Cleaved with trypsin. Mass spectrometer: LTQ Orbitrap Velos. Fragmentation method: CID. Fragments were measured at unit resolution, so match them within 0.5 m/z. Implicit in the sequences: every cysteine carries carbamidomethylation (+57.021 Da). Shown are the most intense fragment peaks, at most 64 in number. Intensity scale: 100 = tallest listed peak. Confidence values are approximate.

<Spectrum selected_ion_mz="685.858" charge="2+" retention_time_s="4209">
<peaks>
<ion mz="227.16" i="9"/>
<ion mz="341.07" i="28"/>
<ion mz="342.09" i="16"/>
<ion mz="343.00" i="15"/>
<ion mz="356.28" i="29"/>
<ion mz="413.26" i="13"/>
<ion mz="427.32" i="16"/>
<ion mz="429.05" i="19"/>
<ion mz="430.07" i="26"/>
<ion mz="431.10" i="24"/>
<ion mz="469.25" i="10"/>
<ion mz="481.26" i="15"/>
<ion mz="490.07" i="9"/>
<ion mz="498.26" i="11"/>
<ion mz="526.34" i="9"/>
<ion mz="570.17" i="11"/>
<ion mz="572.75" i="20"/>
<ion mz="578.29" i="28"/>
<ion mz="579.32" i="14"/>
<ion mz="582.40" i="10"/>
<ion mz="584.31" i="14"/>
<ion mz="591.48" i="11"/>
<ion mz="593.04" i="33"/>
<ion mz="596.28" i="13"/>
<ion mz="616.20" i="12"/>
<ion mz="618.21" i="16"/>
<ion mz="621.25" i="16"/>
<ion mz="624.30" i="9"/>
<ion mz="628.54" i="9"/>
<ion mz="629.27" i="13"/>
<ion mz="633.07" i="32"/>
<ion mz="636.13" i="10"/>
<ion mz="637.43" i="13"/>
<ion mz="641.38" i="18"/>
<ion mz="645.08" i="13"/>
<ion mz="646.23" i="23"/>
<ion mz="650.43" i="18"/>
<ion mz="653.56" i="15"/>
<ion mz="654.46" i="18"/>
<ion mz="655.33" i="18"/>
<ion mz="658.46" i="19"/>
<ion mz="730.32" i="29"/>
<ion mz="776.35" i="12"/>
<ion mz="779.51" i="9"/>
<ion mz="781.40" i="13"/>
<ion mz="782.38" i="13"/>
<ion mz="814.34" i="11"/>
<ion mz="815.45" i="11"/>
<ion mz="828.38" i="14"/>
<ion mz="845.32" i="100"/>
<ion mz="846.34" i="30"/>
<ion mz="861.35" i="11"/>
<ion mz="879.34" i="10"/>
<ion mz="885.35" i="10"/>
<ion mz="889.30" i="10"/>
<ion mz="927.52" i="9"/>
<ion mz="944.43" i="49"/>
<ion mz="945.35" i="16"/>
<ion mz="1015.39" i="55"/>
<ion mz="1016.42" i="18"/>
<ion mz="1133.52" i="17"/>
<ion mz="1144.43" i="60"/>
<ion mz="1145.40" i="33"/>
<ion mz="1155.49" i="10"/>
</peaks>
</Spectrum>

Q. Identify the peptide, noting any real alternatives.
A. LIEAVDNM(ox)LSNK(+8)
Certainty: 0.99

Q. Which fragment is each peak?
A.
mz,ion
227.16,b2
356.28,y3 or b3
427.32,b4
469.25,y4
498.26,a5
526.34,b5
572.75,y10^2+
616.20,y5
629.27,y11^2+
641.38,b6
730.32,y6
845.32,y7
846.34,y7 M+1
885.35,b8-NH3
944.43,y8
945.35,y8 M+1
1015.39,y9
1016.42,y9 M+1
1144.43,y10
1145.40,y10 M+1

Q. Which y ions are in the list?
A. y4, y5, y6, y7, y8, y9, y10 and y11.

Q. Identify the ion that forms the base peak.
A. Identity of m/z 845.32: y7 - the last 7 residues (DNMLSNK), charge 1+.